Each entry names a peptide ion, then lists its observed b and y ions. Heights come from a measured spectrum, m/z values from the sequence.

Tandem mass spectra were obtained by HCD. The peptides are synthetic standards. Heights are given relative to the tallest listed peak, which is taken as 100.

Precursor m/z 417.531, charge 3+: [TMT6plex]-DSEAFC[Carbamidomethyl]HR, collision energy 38
156.5926	5 y2++
175.1190	49 y1
236.6079	5 y3++
310.1421	4 y4++
312.1779	27 y2
345.1971	34 b1
432.2292	57 b2
472.2085	62 y3
561.2718	100 b3
619.2769	31 y4
632.3089	32 b4
690.3140	9 y5
779.3773	3 b5

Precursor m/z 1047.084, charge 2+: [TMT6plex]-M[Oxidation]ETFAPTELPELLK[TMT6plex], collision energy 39
376.2757	100 y1
377.2056	10 b1
489.3598	39 y2
506.2482	9 b2
602.4438	32 y3
607.2959	10 b3
670.4053	2 y10++
731.4865	4 y4
754.3643	12 b4
825.4014	14 b5
828.5392	75 y5
941.6233	11 y6
1070.6659	3 y7
1152.5444	2 b8
1171.7135	2 y8
1265.6285	2 b9
1268.7664	21 y9
1339.8035	5 y10
1486.8718	1 y11

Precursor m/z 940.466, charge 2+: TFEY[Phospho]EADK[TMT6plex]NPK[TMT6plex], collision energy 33
249.1234	4 b2
376.2757	14 y1
378.1660	5 b3
473.3285	100 y2
530.3318	8 y5++
565.8503	27 y6++
587.3714	20 y3
621.1956	4 b4
630.3716	9 y7++
751.8865	19 y8++
816.4078	13 y9++
889.9420	7 y10++
936.3022	6 b7
944.6293	20 y4
1059.6562	6 y5
1130.6934	6 y6
1259.7360	4 y7
1293.5602	11 b8
1407.6031	31 b9

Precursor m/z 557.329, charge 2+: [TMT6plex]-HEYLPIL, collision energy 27
132.1019	3 y1
245.1860	4 y2
342.2387	53 y3
367.2291	2 b1
386.7132	47 b4++
435.2396	82 b5++
455.3228	3 y4
491.7816	10 b6++
496.2717	5 b2
659.3350	19 b3
772.4191	100 b4
982.5559	4 b6

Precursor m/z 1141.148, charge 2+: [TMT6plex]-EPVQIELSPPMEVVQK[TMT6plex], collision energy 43
359.2128	100 b1
376.2757	39 y1
456.2656	31 b2
504.3343	41 y2
555.3340	33 b3
578.8335	2 y8++
603.4027	29 y3
683.3926	63 b4
702.4711	12 y4
796.4766	19 b5
831.5137	7 y5
925.5192	38 b6
962.5542	3 y6
1038.6033	11 b7
1059.6069	12 y7
1125.6353	8 b8
1156.6598	27 y8
1243.6918	5 y9